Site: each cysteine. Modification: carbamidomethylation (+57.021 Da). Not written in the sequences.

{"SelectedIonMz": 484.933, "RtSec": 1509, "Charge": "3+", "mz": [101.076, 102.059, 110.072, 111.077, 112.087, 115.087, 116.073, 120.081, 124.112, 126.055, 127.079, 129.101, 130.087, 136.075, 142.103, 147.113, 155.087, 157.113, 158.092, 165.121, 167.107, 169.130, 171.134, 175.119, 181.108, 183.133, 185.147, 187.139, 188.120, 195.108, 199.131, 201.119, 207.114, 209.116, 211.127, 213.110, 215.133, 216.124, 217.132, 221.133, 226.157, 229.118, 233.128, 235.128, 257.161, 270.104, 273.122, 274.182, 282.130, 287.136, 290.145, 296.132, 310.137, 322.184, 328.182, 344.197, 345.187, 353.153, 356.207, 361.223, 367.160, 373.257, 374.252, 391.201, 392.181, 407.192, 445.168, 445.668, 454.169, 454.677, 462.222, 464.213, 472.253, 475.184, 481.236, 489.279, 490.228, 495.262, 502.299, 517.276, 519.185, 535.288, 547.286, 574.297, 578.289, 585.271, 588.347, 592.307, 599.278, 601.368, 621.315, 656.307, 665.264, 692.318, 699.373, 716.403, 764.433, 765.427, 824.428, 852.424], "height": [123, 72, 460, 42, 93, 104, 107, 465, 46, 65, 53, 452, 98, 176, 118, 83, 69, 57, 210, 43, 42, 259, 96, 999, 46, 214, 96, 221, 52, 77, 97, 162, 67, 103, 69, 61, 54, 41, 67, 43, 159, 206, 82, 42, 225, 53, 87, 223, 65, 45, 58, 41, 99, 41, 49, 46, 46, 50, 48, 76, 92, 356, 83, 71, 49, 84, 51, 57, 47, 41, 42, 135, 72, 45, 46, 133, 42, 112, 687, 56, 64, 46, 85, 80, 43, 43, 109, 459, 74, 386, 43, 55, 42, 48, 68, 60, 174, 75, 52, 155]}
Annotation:
175.119 → y1
274.182 → y2
373.257 → y3
502.299 → y4
601.368 → y5
764.433 → y6
517.276 → y9^2
226.157 → b2
535.288 → b5
592.307 → b6
345.187 → b7^2
852.424 → b8
158.092 → y1-NH3
257.161 → y2-NH3
574.297 → b6-H2O
824.428 → a8
367.160 → int. PPDG
392.181 → int. YVE
407.192 → int. PPPD
464.213 → int. PPPDG
112.087 → Imm-R-NH3
136.075 → Imm-Y
Leading candidate: KPPPDGPYVEVVR
Match probability: 99%
Molecular formula: C67H105N17O19
Cleavages seen: 10 of 12
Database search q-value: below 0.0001
Protein match: Glutathione S-transferase A4 (Gsta4, P24472)
Species: Mus musculus
Observed mass: 1451.777 Da
Residues the ladder does not order: K1-P2

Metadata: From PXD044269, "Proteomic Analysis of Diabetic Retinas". In terms of species, the sample is from Mus musculus. Conditions of this sample: strain: C57BL/6J; material: retina; extract: global proteome (no glycan enrichment). The protease here was trypsin. Which instrument? LTQ Orbitrap Velos.